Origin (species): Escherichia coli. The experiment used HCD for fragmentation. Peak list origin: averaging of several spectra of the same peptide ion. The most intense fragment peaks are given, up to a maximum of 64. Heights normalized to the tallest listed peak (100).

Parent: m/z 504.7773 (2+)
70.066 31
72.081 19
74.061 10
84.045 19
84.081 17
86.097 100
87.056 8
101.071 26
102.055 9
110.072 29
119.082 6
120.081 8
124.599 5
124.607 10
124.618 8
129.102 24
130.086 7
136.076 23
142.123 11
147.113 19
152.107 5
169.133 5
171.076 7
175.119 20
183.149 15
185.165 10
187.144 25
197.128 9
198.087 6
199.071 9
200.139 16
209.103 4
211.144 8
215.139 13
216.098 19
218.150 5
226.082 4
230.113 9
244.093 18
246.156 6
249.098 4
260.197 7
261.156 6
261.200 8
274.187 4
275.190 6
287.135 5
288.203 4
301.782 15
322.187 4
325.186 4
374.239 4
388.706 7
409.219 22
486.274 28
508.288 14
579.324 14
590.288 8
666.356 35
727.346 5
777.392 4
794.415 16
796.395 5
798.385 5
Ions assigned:
imm(V): 72.081
imm(T): 74.061
imm(Q-NH3): 84.045
imm(L/I): 86.097
imm(Q): 101.071
imm(F): 120.081
y1: 175.119
a2: 187.144
b2-H2O: 197.128
b2: 215.139
QSA internal: 287.135
y2: 322.187
b3-H2O: 325.186
y7-H2O²⁺: 388.706
y3: 409.219
y4: 508.288
y5: 579.324
y6: 666.356
y7-NH3: 777.392
y7: 794.415
Ranked matches:
#1 LTQSAVSFR (prob. 99%)
Modified residues: none | Elemental formula: C44H73N13O14 | Monoisotopic mass: 1007.5400 Da | Organism: Escherichia coli